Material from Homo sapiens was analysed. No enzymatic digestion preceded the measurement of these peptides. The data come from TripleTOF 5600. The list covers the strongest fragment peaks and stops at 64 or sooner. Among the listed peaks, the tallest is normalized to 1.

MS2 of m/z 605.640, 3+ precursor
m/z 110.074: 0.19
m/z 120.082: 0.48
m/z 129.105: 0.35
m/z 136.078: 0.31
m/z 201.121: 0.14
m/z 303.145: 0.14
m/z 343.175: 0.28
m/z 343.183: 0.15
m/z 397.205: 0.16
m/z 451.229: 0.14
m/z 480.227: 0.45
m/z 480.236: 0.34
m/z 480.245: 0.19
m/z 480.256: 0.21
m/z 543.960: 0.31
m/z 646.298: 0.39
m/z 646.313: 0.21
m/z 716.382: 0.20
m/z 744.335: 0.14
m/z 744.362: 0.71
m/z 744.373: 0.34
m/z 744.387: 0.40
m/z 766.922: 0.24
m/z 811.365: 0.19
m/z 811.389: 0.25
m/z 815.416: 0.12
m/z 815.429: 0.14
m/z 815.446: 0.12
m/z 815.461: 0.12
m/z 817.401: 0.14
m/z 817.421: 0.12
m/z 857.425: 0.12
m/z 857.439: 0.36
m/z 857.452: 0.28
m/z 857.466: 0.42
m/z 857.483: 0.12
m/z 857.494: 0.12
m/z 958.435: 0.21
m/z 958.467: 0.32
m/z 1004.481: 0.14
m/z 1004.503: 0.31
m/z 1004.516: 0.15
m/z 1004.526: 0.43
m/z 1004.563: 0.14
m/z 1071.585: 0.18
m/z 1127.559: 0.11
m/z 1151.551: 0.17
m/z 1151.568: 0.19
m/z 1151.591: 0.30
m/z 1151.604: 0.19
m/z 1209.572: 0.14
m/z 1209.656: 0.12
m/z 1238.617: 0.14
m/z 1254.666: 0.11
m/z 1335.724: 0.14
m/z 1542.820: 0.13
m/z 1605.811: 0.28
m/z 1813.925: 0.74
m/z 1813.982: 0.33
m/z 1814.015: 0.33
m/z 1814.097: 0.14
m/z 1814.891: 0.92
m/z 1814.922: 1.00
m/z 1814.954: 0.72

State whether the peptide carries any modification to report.
None.

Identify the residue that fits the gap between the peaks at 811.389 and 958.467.
A residue mass of 147.068, that of phenylalanine (F), matches the observed gap of 147.078.

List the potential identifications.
{"DARHPSFFLYRSGVY": 0.99}

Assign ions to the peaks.
744.373 -> y6+ | 857.452 -> y7+ | 1004.516 -> y8+ | 1151.591 -> y9+ | 1238.617 -> y10+ | 343.175 -> b3+ | 480.227 -> b4+ | 811.389 -> b7+ | 958.467 -> b8+ | 817.421 -> b14++ | 646.313 -> b6-H2O+ | 110.074 -> immonium H | 120.082 -> immonium F | 136.078 -> immonium Y

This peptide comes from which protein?
Cathepsin S (CTSS, P25774), residues 253 to 267.

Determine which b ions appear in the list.
b3, b4, b7, b8 and b14.

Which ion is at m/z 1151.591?
The peak at m/z 1151.591 is the ion y9+, which here means the last 9 residues (FFLYRSGVY), charge 1+.